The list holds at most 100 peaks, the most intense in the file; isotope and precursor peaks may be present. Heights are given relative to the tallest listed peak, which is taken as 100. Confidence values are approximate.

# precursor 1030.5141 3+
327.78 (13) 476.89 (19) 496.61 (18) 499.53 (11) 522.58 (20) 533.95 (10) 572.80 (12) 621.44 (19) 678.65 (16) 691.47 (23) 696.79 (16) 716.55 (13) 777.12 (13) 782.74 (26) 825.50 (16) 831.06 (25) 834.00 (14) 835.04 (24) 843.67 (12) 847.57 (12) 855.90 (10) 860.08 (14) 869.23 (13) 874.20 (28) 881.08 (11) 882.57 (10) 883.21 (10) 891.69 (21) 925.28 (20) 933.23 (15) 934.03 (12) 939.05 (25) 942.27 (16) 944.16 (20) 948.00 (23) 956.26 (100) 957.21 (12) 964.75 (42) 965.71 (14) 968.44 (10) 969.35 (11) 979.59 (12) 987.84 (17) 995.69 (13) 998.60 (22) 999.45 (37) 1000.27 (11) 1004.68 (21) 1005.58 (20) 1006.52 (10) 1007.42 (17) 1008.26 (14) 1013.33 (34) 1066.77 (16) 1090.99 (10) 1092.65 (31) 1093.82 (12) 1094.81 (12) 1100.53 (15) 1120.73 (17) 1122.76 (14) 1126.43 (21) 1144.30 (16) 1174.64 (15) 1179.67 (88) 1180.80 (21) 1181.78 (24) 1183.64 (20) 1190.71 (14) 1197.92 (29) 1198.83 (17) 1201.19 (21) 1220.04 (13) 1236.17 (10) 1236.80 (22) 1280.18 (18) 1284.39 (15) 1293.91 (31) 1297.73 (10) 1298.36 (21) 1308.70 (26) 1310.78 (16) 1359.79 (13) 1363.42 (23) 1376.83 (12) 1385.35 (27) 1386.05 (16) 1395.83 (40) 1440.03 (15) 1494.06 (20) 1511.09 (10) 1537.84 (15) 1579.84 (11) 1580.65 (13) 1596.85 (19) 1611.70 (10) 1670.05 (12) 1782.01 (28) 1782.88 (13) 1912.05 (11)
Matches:
  LRDLPTPESGIGGSLSNSESSNSIADAISSK (confidence 99%)
PTMs: none
Calculated monoisotopic mass: 3088.5160 Da
Intensity explained: 34%
Cleavages seen: 11 of 30
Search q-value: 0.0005
Observed mass: 3088.520 Da
Order not shown by the fragments: L1-T6, P7-G10, I11-G12, G13-L15, S16-N17, N22-I24, A25-I28, S29-K31
Marked peaks: 533.95 -> b10++ | 691.47 -> y7 | 882.57 -> b18-H2O++ | 891.69 -> b18++ or y9 | 956.26 -> b19++ or y20++ | 999.45 -> b20++ | 1005.58 -> y10 | 1006.52 -> y10 isotope | 1066.77 -> b10 | 1092.65 -> y11 | 1093.82 -> y11 isotope | 1179.67 -> y12 | 1180.80 -> y12 isotope | 1197.92 -> y25++ | 1236.80 -> b12 | 1284.39 -> b26-H2O++ | 1308.70 -> y13 | 1385.35 -> b28++ | 1395.83 -> y14 | 1579.84 -> y16-NH3 | 1580.65 -> y16-NH3 isotope | 1596.85 -> y16 | 1782.01 -> b18 | 1782.88 -> b18 isotope

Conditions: Source organism: Drosophila melanogaster. Proteins were digested with trypsin. Tandem mass spectra were obtained by CID. Fragments were measured at unit resolution, so match them within 0.5 m/z.